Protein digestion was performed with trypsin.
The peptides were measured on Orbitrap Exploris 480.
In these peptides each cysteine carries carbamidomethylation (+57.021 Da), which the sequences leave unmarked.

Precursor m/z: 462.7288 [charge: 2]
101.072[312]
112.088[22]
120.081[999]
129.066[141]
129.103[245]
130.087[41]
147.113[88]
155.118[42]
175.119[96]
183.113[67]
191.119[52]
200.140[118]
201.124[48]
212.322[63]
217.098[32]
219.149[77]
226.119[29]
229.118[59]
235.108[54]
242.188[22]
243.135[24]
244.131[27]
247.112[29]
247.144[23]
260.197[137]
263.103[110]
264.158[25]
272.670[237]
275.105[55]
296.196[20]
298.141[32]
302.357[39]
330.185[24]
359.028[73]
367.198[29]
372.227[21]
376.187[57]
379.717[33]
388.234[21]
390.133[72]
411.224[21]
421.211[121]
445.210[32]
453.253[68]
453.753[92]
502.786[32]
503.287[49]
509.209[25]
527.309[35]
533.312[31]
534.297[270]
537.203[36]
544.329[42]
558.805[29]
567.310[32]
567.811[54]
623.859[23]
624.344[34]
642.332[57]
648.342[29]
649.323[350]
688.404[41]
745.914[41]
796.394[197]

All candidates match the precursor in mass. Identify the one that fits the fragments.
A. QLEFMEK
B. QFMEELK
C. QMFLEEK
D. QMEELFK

QFMEELK, labeled B. Looking at matched b and y ions, we get 2 for A, 4 for B, 2 for C and 2 for D.

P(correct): 85%
What each peak is:
immonium F: 120.081
y5: 649.323
a1: 101.072
y1-H2O: 129.103
y6: 796.394
y2: 260.197
y1: 147.113
int MEE: 390.133
y1-NH3: 130.087
int FMEE: 537.203
y2-H2O: 242.188